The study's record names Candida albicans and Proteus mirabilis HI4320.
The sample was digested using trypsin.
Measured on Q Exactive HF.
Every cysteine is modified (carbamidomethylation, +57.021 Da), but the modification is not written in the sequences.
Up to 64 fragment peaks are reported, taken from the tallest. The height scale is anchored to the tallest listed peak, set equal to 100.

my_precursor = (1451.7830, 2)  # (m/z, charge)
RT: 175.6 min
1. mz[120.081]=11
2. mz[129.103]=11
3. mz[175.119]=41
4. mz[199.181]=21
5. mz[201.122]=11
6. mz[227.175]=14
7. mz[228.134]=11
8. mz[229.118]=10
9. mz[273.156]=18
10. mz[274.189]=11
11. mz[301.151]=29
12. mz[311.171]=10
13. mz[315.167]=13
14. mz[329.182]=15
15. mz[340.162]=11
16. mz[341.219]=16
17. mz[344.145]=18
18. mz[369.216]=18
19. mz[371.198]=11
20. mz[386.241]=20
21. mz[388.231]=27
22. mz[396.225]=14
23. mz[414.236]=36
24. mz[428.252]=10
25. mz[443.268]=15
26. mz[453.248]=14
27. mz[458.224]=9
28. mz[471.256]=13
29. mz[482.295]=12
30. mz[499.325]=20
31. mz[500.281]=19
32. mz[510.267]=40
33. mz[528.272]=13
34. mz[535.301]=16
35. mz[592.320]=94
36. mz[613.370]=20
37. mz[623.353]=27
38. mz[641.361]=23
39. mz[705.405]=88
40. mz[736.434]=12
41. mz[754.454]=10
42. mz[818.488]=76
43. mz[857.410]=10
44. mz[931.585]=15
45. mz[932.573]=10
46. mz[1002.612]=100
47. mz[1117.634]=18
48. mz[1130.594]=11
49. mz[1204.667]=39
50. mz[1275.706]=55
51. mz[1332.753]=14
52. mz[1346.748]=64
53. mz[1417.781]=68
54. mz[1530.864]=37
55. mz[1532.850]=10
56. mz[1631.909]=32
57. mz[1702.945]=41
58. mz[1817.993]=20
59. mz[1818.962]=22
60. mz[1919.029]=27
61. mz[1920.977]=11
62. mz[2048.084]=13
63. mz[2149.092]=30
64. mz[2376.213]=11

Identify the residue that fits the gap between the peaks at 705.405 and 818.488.
Here the gap is 113.083, a match for leucine or isoleucine (L/I) with its residue mass of 113.084.

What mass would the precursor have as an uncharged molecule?
From (m/z − 1.00728) × 2 we get 2901.551 Da.

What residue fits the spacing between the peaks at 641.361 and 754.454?
With a residue mass of 113.084, leucine or isoleucine (L/I) matches the gap of 113.093.

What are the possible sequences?
IIGSGVGGITETDATLAAASDAIILGFNVR - 0.99

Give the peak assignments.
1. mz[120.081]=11 F immonium
2. mz[129.103]=11 unknown
3. mz[175.119]=41 y1+
4. mz[199.181]=21 a2+
5. mz[201.122]=11 unknown
6. mz[227.175]=14 b2+
7. mz[228.134]=11 GGI internal
8. mz[229.118]=10 unknown
9. mz[273.156]=18 unknown
10. mz[274.189]=11 y2+
11. mz[301.151]=29 GSGV internal
12. mz[311.171]=10 unknown
13. mz[315.167]=13 IGSG internal
14. mz[329.182]=15 GGIT internal
15. mz[340.162]=11 unknown
16. mz[341.219]=16 unknown
17. mz[344.145]=18 unknown
18. mz[369.216]=18 unknown
19. mz[371.198]=11 y3-NH3+
20. mz[386.241]=20 unknown
21. mz[388.231]=27 y3+
22. mz[396.225]=14 unknown
23. mz[414.236]=36 unknown
24. mz[428.252]=10 b5+
25. mz[443.268]=15 unknown
26. mz[453.248]=14 unknown
27. mz[458.224]=9 unknown
28. mz[471.256]=13 unknown
29. mz[482.295]=12 unknown
30. mz[499.325]=20 unknown
31. mz[500.281]=19 unknown
32. mz[510.267]=40 unknown
33. mz[528.272]=13 unknown
34. mz[535.301]=16 y4+
35. mz[592.320]=94 y5+
36. mz[613.370]=20 a8+
37. mz[623.353]=27 b8-H2O+
38. mz[641.361]=23 b8+
39. mz[705.405]=88 y6+
40. mz[736.434]=12 b9-H2O+
41. mz[754.454]=10 b9+
42. mz[818.488]=76 y7+
43. mz[857.410]=10 unknown
44. mz[931.585]=15 y8+
45. mz[932.573]=10 unknown
46. mz[1002.612]=100 y9+
47. mz[1117.634]=18 y10+
48. mz[1130.594]=11 unknown
49. mz[1204.667]=39 y11+
50. mz[1275.706]=55 y12+
51. mz[1332.753]=14 unknown
52. mz[1346.748]=64 y13+
53. mz[1417.781]=68 y14+
54. mz[1530.864]=37 y15+
55. mz[1532.850]=10 unknown
56. mz[1631.909]=32 y16+
57. mz[1702.945]=41 y17+
58. mz[1817.993]=20 y18+
59. mz[1818.962]=22 unknown
60. mz[1919.029]=27 y19+
61. mz[1920.977]=11 unknown
62. mz[2048.084]=13 y20+
63. mz[2149.092]=30 y21+
64. mz[2376.213]=11 y24+

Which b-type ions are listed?
b2, b5, b8 and b9.

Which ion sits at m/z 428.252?
The annotation at m/z 428.252 is b5+, which stands for the first 5 residues (IIGSG), charge 1+.